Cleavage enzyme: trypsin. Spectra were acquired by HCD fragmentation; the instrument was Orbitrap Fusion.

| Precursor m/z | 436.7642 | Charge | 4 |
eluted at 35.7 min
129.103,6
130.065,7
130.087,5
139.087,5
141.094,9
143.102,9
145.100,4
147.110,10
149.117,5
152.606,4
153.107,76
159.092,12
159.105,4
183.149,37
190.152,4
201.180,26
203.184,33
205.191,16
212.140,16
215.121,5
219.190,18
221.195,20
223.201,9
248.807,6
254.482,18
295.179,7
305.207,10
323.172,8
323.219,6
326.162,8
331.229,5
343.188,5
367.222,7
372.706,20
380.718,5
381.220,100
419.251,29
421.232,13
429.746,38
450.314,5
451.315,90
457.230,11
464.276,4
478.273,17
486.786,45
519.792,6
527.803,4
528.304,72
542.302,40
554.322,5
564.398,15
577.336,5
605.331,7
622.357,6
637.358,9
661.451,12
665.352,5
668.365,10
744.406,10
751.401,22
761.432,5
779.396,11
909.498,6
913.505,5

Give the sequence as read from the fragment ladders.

For the precursor at m/z 436.7642 in charge state 4+, the neutral mass is 1743.028 Da.

y series read C-terminus first; origin at water plus a proton (19.018):
y1 451.315: +432.297 = K(+304.21)
y2 564.398: +113.083 = L/I
y3 661.451: +97.053 = P
Delta mass, final y ion to intact peptide (MH+): 1082.58 = an unread stretch

Beginning at a proton (1.007), read the b ions from the N-terminus:
b1 419.251: +418.244 = N with the terminal +304.21
b2 605.331: +186.080 = W
b3 761.432: +156.101 = R

b 761.432 plus y 661.451 differs from the neutral mass plus two protons by 322.16 = an unread stretch

What the steps support is (+304.21)-NWR(322.16 Da)PLK(+304.21); they leave the rest open. L stands for leucine or isoleucine, which have the same mass.

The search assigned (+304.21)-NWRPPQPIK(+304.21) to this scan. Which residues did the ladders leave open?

PPQ weighs 322.164, for the gap of 322.16.
Whole peptide: calculated 1743.041 Da, measured 1743.028.

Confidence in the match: 99%
Fragment annotation: y1 = 451.315, y2 = 564.398, y3 = 661.451, y3++ = 331.229, b1 = 419.251, b2 = 605.331, b3 = 761.432, b3++ = 381.220, b4++ = 429.746, b5++ = 478.273, b6++ = 542.302, b3-NH3 = 744.406, b3-NH3++ = 372.706, b4-NH3++ = 421.232, a2 = 577.336, int(PPQ) = 323.172, immonium W = 159.092